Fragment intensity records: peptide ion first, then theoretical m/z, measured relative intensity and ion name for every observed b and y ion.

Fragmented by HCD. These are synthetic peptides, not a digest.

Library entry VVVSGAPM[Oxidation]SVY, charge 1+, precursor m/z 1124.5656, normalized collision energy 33
182.081 2 y1
199.144 12 b2
281.150 2 y2
298.213 4 b3
368.182 2 y3
385.245 1 b4
442.266 3 b5
513.303 9 b6
515.217 4 y4
610.356 2 b7
612.270 100 y5
683.307 3 y6
740.328 1 y7
757.391 1 b8
827.360 1 y8
844.423 3 b9
926.429 1 y9
943.492 1 b10

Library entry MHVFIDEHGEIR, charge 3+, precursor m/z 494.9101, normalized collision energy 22
269.107 46 b2
288.203 8 y2
306.167 10 y5(2+)
368.175 18 b3
370.688 42 y6(2+)
428.201 1 y7(2+)
474.267 13 y4
484.743 7 y8(2+)
505.232 7 b8(2+)
558.278 46 y9(2+)
598.264 8 b10(2+)
607.812 100 y10(2+)
611.326 8 y5
676.341 20 y11(2+)
740.369 2 y6
743.354 20 b6
855.396 5 y7
872.397 2 b7
968.480 2 y8

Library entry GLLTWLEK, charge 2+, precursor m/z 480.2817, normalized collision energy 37
147.113 61 y1
171.113 70 b2
276.155 67 y2
284.197 6 b3
389.239 86 y3
575.319 63 y4
676.366 100 y5
789.451 63 y6

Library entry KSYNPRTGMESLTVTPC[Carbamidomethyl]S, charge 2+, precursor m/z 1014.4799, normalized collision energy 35
106.050 1 y1
216.134 3 b2
266.081 47 y2
363.133 100 y3
464.181 20 y4
493.241 2 b4
582.777 5 b10(2+)
626.293 10 b11(2+)
682.835 10 b12(2+)
733.359 14 b13(2+)
746.394 2 b6
782.893 5 b14(2+)
833.417 4 b15(2+)
1035.504 2 b9
1164.547 5 b10
1251.579 2 b11
1364.663 4 b12
1465.710 2 b13

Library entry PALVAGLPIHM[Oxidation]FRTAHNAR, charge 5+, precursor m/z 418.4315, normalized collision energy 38
169.097 100 b2
175.119 58 y1
246.156 17 y2
249.133 7 y4(2+)
282.181 71 b3
360.199 32 y3
381.250 26 b4
413.226 5 y7(2+)
419.540 41 y10(3+)
452.287 8 b5
486.760 50 y8(2+)
497.258 18 y4
509.308 32 b6
560.277 24 y9(2+)
568.295 28 y5
628.807 41 y10(2+)
669.343 25 y6
685.349 9 y11(2+)

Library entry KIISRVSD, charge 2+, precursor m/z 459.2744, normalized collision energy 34
134.045 100 y1
221.077 29 y2
242.186 17 b2
563.278 19 y5
676.362 75 y6
789.446 42 y7

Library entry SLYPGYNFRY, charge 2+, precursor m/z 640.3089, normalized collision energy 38
182.081 3 y1
201.123 23 b2
338.182 3 y2
364.187 1 b3
458.719 26 y7(2+)
485.251 5 y3
540.251 1 y8(2+)
599.294 13 y4
762.357 15 y5
819.378 56 y6
916.431 100 y7
1079.495 10 y8

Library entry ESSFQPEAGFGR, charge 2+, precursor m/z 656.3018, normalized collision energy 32
175.119 2 y1
217.082 2 b2
232.140 3 y2
304.114 4 b3
367.185 4 y7(2+)
379.209 1 y3
436.230 7 y4
451.182 2 b4
507.267 12 y5
579.241 1 b5
636.310 4 y6
733.363 100 y7
861.421 12 y8
1008.490 4 y9
1095.522 3 y10
1182.554 1 y11

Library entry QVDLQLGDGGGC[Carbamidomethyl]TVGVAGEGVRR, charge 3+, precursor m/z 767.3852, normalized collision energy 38
175.119 25 y1
228.134 10 b2
244.159 3 y4(2+)
337.191 2 y6(2+)
343.161 12 b3
372.709 4 y7(2+)
422.243 2 y8(2+)
450.754 8 y9(2+)
456.245 5 b4
487.310 10 y4
500.288 4 y10(2+)
550.812 4 y11(2+)
630.828 3 y12(2+)
659.338 4 y13(2+)
673.374 4 y6
687.849 6 y14(2+)
716.360 100 y15(2+)
744.411 11 y7
773.873 11 y16(2+)
802.384 47 y17(2+)
843.480 3 y8
858.926 36 y18(2+)
900.501 4 y9
922.955 12 y19(2+)
979.497 8 y20(2+)
999.569 3 y10
1037.011 16 y21(2+)

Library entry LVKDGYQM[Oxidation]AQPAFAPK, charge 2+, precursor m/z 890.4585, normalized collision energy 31
147.113 9 y1
213.160 5 b2
244.166 100 y2
315.203 39 y3
456.282 20 b4
462.271 15 y4
630.361 72 y6
676.366 12 b6
733.361 3 b13(2+)
768.879 5 b14(2+)
784.382 77 y14(2+)
804.425 5 b7
829.457 13 y8
833.917 8 y15(2+)
976.492 12 y9
1022.498 8 b9
1104.551 13 y10
1150.556 27 b10
1318.646 3 b12
1324.635 23 y12
1439.662 21 y13
1465.714 8 b13
1536.752 20 b14
1567.757 4 y14

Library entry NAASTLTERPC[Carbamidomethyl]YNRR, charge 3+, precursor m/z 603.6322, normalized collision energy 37
175.119 100 y1
186.087 59 b2
257.124 23 b3
511.259 14 y7(2+)
626.304 25 y9(2+)
682.846 16 y10(2+)
733.370 23 y11(2+)
776.886 36 y12(2+)
812.405 41 y13(2+)

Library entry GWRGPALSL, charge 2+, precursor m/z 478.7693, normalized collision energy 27
132.102 48 y1
219.134 82 y2
229.119 1 b4(2+)
244.108 2 b2
313.164 2 b6(2+)
332.218 3 y3
369.706 5 b7(2+)
400.209 6 b3
413.222 13 b8(2+)
457.231 2 b4
554.283 1 b5
557.329 1 y6
625.320 38 b6
713.430 3 y7
738.405 100 b7
825.437 34 b8

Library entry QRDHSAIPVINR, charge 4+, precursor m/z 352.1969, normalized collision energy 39
175.119 100 y1
269.130 47 b4(2+)
285.167 3 b2
289.162 47 y2
312.646 86 b5(2+)
348.165 59 b6(2+)
400.194 11 b3
402.246 86 y3
404.707 8 b7(2+)
435.264 2 y8(2+)
453.233 2 b8(2+)
501.314 9 y4
537.253 18 b4
598.367 3 y5
624.285 7 b5
695.322 34 b6
808.406 5 b7

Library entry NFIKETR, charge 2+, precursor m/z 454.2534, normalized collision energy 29
175.119 15 y1
262.119 47 b2
267.156 5 y4(2+)
276.167 46 y2
323.698 13 y5(2+)
375.203 16 b3
397.232 36 y6(2+)
405.209 30 y3
533.304 100 y4
632.340 6 b5
646.388 96 y5
793.457 8 y6